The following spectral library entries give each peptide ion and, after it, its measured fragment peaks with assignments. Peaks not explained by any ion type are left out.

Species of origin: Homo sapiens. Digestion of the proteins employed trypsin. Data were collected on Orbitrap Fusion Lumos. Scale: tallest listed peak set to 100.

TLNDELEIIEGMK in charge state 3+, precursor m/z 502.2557
129.102:29 (y1-H2O+)
130.086:22 (y1-NH3+)
147.112:25 (y1+)
187.144:60 (a2+)
197.129:22 (b2-H2O+)
215.139:35 (b2+)
230.076:18 (internal ND)
243.133:15 (internal EL)
300.155:25 (internal IEG)
335.175:61 (y3+)
359.119:30 (internal NDE)
444.209:22 (b4+)
446.207:38 (y4-H2O+)
464.218:77 (y4+)
555.236:31 (b5-H2O+)
573.248:27 (b5+)
577.302:100 (y5+)
668.326:15 (b6-H2O+)
690.384:75 (y6+)
797.359:18 (b7-H2O+)
819.427:48 (y7+)
Match probability: 0.99

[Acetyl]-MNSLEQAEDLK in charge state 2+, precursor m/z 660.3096
129.102:100 (y1-H2O+)
146.063:30 (a1+)
147.112:39 (y1+)
174.057:30 (b1+)
260.198:37 (y2+)
288.101:24 (b2+)
357.121:31 (b3-H2O+)
375.134:36 (b3+)
375.224:23 (y3+)
504.267:21 (y4+)
575.307:36 (y5+)
686.328:19 (y6-NH3+)
703.367:20 (y6+)
814.398:23 (y7-H2O+)
832.398:89 (y7+)
945.489:39 (y8+)
1032.519:23 (y9+)
Match probability: 0.99

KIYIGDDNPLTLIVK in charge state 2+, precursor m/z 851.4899
147.112:42 (y1+)
242.186:17 (b2+)
246.181:38 (y2+)
359.264:18 (y3+)
387.242:18 (b3-H2O+)
405.247:21 (b3+)
573.395:18 (y5+)
606.821:23 (b11-H2O++)
615.829:17 (b11++)
663.354:17 (b12-H2O++)
783.530:28 (y7+)
919.452:47 (b8+)
1012.617:17 (y9+)
1184.649:100 (y11+)
1297.736:57 (y12+)
1343.702:32 (b12+)
1460.806:71 (y13+)
Match probability: 0.99